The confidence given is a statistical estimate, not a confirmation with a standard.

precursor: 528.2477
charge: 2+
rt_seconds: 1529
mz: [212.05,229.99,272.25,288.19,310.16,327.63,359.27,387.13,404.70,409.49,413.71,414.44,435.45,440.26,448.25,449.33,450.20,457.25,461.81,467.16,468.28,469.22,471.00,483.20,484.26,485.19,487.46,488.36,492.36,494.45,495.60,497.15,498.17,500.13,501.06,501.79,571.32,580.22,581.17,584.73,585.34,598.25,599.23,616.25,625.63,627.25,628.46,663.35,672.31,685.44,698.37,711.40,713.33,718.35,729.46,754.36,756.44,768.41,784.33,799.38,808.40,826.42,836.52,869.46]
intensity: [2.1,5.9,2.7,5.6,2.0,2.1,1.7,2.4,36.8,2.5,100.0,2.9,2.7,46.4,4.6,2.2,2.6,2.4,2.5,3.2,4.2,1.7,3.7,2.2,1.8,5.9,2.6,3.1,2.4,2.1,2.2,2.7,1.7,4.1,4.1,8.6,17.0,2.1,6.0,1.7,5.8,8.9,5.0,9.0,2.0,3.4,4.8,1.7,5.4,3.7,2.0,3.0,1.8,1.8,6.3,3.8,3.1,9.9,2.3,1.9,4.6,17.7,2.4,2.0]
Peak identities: 272.25 y2, 440.26 y4, 571.32 y5, 672.31 y6, 729.46 y7, 826.42 y8, 413.71 y8^2+, 229.99 b2, 485.19 b5, 616.25 b6, 713.33 b7, 784.33 b8, 711.40 y7-H2O, 808.40 y8-H2O, 404.70 y8-H2O^2+, 212.05 b2-H2O, 310.16 b3-NH3, 467.16 b5-H2O, 598.25 b6-H2O, 457.25 a5
Sequence: DNPGTMPAPR
Reliability: secure
Monoisotopic mass: 1054.4866 Da
Bonds covered: 7 of 9
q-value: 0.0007
Source protein: Vacuolar protein sorting 13D (Vps13d, B1ART2)
Residues: 2692-2701

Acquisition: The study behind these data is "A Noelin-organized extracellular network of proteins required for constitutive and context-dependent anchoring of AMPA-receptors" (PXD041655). Species listed for the study: Mus musculus and Rattus norvegicus. The proteins were cleaved with trypsin. Fragmented by CID. The fragment scans are low resolution (about ±0.5 m/z).